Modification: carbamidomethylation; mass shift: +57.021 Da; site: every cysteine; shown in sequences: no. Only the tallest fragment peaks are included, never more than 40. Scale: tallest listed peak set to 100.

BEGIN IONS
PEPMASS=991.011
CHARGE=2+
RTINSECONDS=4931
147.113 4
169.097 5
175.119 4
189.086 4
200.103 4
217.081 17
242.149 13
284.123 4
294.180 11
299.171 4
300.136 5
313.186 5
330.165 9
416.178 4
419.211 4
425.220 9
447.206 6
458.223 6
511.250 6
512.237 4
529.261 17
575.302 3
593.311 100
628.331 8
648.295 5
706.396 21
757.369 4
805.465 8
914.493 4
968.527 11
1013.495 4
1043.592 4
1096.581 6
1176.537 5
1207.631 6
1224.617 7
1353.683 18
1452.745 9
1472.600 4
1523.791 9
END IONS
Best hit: SEIQAVEQQYVIPAMFK (secure, 99%)
Elemental formula: C90H141N21O27S
Calculated mass: 1980.0026 Da
Bond coverage: 14 of 16
Order not fixed by the main ion series: S1-E2, P13-A14
Assigned peaks: 147.11 = y1; 294.18 = y2; 425.22 = y3; 593.31 = y5; 706.40 = y6; 805.47 = y7; 968.53 = y8; 1096.58 = y9; 1353.68 = y11; 1452.75 = y12; 1523.79 = y13; 217.08 = b2; 330.17 = b3; 458.22 = b4; 529.26 = b5; 628.33 = b6; 757.37 = b7; 1013.50 = b9; 511.25 = b5-H2O; 512.24 = b5-NH3; 189.09 = a2; 169.10 = PA internal; 200.10 = QA internal; 242.15 = IQ internal; 299.17 = QAV internal; 300.14 = PAM internal; 313.19 = IQA internal; 447.21 = PAMF internal

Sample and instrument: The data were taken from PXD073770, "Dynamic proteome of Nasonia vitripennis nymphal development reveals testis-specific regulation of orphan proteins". Origin (species): Nasonia vitripennis. Protease for the digest: trypsin. The spectra were recorded on Q Exactive HF.